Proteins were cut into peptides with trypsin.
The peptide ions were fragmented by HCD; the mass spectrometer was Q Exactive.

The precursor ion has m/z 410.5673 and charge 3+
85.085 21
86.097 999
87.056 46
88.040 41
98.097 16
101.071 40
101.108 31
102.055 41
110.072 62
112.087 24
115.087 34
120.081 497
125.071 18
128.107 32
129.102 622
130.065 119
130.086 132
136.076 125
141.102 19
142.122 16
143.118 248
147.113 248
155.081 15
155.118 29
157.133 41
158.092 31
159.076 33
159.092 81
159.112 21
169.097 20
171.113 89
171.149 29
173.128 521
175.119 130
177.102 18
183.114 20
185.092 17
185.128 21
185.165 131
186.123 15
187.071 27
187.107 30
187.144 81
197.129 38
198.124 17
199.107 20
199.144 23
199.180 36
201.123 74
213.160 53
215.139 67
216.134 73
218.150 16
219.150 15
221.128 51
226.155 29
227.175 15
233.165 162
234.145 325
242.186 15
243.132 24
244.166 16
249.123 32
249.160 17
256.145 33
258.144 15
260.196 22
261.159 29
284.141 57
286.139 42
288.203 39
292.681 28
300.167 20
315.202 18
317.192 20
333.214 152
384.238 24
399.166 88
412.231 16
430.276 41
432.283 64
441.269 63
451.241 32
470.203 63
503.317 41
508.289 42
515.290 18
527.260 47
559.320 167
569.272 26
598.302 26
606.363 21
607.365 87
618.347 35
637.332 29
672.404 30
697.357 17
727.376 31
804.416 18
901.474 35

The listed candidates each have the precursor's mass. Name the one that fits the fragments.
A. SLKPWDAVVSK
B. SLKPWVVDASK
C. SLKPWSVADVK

A, i.e. SLKPWDAVVSK.

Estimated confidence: almost certain
Explained peaks: y1 = 147.113 | y2 = 234.145 | y3 = 333.214 | y4 = 432.283 | y5 = 503.317 | y6 = 618.347 | y7 = 804.416 | y8 = 901.474 | y8²⁺ = 451.241 | y9²⁺ = 515.290 | b2 = 201.123 | b6 = 727.376 | y1-H2O = 129.102 | y1-NH3 = 130.086 | y2-H2O = 216.134 | y3-H2O = 315.202 | b2-H2O = 183.114 | a2 = 173.128 | DAV internal = 286.139 | PWD internal = 399.166 | KPW internal = 412.231 | PWDA internal = 470.203 | KPWD internal = 527.260 | PWDAV internal = 569.272 | imm L/I = 86.097 | imm D = 88.040 | imm K = 101.108 | imm W = 159.092